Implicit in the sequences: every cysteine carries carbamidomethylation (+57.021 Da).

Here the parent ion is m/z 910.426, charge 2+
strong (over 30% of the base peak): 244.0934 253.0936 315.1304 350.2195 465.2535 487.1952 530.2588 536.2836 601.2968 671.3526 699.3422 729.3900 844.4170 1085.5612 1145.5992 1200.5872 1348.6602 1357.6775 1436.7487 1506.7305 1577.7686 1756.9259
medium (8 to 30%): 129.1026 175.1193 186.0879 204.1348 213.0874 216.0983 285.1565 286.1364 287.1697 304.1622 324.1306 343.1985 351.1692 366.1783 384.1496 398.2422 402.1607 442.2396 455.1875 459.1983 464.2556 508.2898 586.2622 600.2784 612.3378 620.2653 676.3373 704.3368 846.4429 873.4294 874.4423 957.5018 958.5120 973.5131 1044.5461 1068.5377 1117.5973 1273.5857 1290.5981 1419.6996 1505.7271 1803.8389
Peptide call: NEASAFDQIDKAPEER
Estimated probability: 0.99
Mods: none
Molecular formula: C76H118N22O30
Theoretical neutral mass: 1818.8384 Da
Cleavages seen: 12 of 15
Protein's organism: Streptomyces rimosus
Cleavage: one end was not made by the enzyme
Order not shown by the fragments: N1-E2, A5-F6, P13-E14
Peak identities:
530.2588 y4
729.3900 y6
1200.5872 y10
601.2968 y5
244.0934 b2
844.4170 y7
1506.7305 y13 iso1
1085.5612 y9
315.1304 b3
304.1622 y2
175.1193 y1
1505.7271 y13
1068.5377 y9-17
455.1875 b5-18
384.1496 b4-18
402.1607 b4
216.0983 a2
957.5018 y8
1290.5981 b12
620.2653 b6

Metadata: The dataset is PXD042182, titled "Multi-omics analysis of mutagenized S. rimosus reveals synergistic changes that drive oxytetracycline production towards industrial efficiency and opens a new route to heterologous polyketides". Origin (species): Streptomyces rimosus subsp. rimosus. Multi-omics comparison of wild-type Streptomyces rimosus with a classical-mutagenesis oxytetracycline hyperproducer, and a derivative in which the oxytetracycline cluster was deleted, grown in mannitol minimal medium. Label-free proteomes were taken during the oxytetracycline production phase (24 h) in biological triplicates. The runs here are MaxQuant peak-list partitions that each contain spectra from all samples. Sample conditions: material: cells. Proteolytic enzyme: trypsin. Data were collected on Q Exactive HF. Charge deconvolution was applied to those fragments whose charge was readable.